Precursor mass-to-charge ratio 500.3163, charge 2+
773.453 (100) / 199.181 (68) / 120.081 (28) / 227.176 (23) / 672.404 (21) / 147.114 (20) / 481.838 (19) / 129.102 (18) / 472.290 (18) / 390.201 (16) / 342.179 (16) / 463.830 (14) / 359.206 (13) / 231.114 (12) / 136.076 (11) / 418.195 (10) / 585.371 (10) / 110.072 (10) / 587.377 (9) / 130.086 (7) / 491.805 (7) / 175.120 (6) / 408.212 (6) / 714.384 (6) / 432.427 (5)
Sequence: IITSILPSR, 99%
Theoretical neutral mass: 998.6124 Da | Error: +5.6 ppm | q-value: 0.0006 | Observed mass: 998.618 Da | Order taken from the database: P7-S8
Fragment assignments:
175.12,y1
199.18,a2
227.18,b2
342.18,y3-17
359.21,y3
472.29,y4
491.81,p-17^2
585.37,y5
672.40,y6
773.45,y7

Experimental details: Conditions of this sample: organism: Plasmodium falciparum; strain: NF54; extract: streptavidin pull-down of biotinylated proteins; method: nanoLC-MS/MS Orbitrap Exploris 480 DDA positive mode. Digestion protease: trypsin. Method used for fragmentation: HCD.